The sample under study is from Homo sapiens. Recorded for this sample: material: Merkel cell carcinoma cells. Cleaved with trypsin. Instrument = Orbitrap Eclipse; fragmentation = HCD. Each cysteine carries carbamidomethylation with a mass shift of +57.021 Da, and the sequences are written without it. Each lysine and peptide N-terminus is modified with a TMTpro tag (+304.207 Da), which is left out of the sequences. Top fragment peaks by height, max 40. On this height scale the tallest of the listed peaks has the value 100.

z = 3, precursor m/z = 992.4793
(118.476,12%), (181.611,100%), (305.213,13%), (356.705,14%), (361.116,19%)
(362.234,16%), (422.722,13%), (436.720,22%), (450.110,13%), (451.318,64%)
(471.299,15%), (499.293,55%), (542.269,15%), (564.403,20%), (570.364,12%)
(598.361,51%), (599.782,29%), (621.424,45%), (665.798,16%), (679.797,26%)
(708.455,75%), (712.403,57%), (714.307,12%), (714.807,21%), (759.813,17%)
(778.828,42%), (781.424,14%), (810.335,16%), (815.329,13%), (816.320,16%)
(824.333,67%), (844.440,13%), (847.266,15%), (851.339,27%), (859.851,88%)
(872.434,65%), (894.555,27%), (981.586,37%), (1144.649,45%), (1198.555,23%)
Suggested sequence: GHVNCPNDCCEAIYSSVSGLK (0.99)
PTMs: only the fixed ones
Species: Homo sapiens
Assigned peaks: 451.318 is y(1), 564.403 is y(2), 621.424 is y(3), 708.455 is y(4), 894.555 is y(6), 981.586 is y(7), 1144.649 is y(8), 362.234 is b(1), 499.293 is b(2), 598.361 is b(3), 712.403 is b(4), 356.705 is b(4)++, 872.434 is b(5), 436.720 is b(5)++, 542.269 is b(7)++, 1198.555 is b(8), 599.782 is b(8)++, 679.797 is b(9)++, 759.813 is b(10)++, 824.333 is b(11)++, 859.851 is b(12)++, 815.329 is b(11)-H2O++, 851.339 is b(12)-NH3++, 471.299 is a(2), 570.364 is a(3), 844.440 is a(5), 361.116 is CEA internal, 450.110 is CCE internal, 305.213 is whole tag